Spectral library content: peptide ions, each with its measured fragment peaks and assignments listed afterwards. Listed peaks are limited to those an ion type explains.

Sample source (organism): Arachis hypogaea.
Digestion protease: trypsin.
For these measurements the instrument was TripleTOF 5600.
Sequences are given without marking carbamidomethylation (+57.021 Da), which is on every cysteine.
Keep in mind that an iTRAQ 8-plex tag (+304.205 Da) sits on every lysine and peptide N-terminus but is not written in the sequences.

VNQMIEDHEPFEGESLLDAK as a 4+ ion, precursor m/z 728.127
110.069	12	imm. H
305.210	23	tag ion
374.168	10	internal EPF
404.274	21	b1
451.315	100	y1
518.314	9	b2
522.354	52	y2
637.388	90	y3
646.378	24	b3
750.460	26	y4
777.428	10	b4
822.900	12	b11^2
980.458	16	b14^2
1014.985	27	b15-H2O^2
1015.463	26	b15-NH3^2
1023.966	10	b15^2
1024.475	14	b15^2 iso1
1134.564	9	b7
1271.619	15	b8
1400.689	33	b9
1773.822	22	b12
Certainty: 99%

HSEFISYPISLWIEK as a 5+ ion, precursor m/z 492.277
110.070	17	imm. H
136.073	68	imm. Y
159.089	100	imm. W
201.122	7	internal IS
221.637	14	b1^2
265.154	10	b2^2
298.177	22	internal PIS
305.213	11	tag ion
394.202	8	b4-H2O^2
403.211	29	b4^2
414.276	13	a1
442.268	27	b1
451.326	28	y1
511.294	17	b2-H2O
529.310	11	b2
562.348	7	y2-H2O
580.370	23	y2
640.338	16	b3-H2O
658.343	51	b3
693.456	10	y3
777.422	7	a4
805.413	32	b4
987.534	67	b6-H2O
1005.529	13	b6
1150.583	7	b7-H2O
1168.596	7	b7
Certainty: 99%

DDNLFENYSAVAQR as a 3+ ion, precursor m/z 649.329
136.074	89	imm. Y
305.210	34	tag ion
357.182	23	y3-NH3
420.248	62	b1
456.254	24	y4-NH3
473.280	52	y4
535.275	94	b2
544.318	94	y5
631.357	84	y6
762.381	100	b4
891.427	25	y8-NH3
909.447	66	b5
1037.485	50	y9
Certainty: 99%

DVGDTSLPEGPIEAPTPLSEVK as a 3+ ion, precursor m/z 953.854
127.086	8	internal GP-CO
155.081	19	internal GP
171.112	9	internal PT-CO
183.148	58	internal LP-CO
199.108	18	internal PT
211.144	23	internal LP
227.102	18	internal PE
284.125	39	internal PEG
298.176	7	internal SLP
340.188	18	internal LPE
381.178	9	internal PEGP
397.204	12	internal LPEG
420.237	65	b1
451.315	52	y1
494.256	15	internal PEGPI
519.310	22	b2
550.390	24	y2
576.321	13	b3
679.433	8	y3
691.353	54	b4
766.464	33	y4
792.416	15	b5
861.425	53	b6-H2O
879.431	46	b6
974.502	44	b7-H2O
976.590	51	y6
992.524	100	b7
1174.708	81	y8
1218.615	9	b9
1245.714	15	y9
1275.623	10	b10
Certainty: 99%

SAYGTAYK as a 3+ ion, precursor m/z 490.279
136.075	78	imm. Y
305.208	49	tag ion
392.239	28	b1
445.266	21	b2-H2O
451.313	100	y1
463.278	24	b2
614.376	16	y2
683.355	10	b4
Certainty: 99%